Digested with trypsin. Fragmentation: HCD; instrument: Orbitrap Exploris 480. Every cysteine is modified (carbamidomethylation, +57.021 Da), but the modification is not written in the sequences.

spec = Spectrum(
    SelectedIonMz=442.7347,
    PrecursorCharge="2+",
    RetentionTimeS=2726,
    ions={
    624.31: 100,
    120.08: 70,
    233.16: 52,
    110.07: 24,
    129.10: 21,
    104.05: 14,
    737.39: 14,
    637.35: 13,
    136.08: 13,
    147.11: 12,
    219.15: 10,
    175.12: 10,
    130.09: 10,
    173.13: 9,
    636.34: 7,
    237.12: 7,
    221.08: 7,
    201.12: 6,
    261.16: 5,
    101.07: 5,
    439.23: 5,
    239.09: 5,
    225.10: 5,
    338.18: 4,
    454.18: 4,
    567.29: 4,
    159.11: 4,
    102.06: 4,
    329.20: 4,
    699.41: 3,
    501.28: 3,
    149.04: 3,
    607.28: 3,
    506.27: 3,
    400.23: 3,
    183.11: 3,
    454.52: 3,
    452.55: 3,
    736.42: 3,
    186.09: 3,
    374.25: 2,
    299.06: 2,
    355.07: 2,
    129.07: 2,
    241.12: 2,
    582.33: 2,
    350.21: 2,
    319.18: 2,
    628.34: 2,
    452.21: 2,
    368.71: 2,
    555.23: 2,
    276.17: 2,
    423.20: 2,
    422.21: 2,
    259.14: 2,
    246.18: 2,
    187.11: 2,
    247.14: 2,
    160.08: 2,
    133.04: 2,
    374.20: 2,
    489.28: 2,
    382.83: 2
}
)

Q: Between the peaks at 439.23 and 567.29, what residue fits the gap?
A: Gap of 128.06 observed, consistent with residue mass 128.06 for glutamine (Q).

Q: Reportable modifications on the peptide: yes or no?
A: No, none to report.

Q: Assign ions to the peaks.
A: y(1) +R 175.12; y(2) +T 276.17; y(3) +Y 439.23; y(4) +Q 567.29; y(5) +G 624.31; y(6) +I 737.39; b(2) +FI 261.16; y(2)-NH3 259.14; y(3)-NH3 422.21; y(5)-NH3 607.28; a(2) 233.16; internal GQ 186.09; Imm-Q 101.07; Imm-F 120.08; Imm-Y 136.08

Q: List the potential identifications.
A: FIGQYTR
Certainty: 0.99

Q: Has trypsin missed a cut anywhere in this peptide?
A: Zero.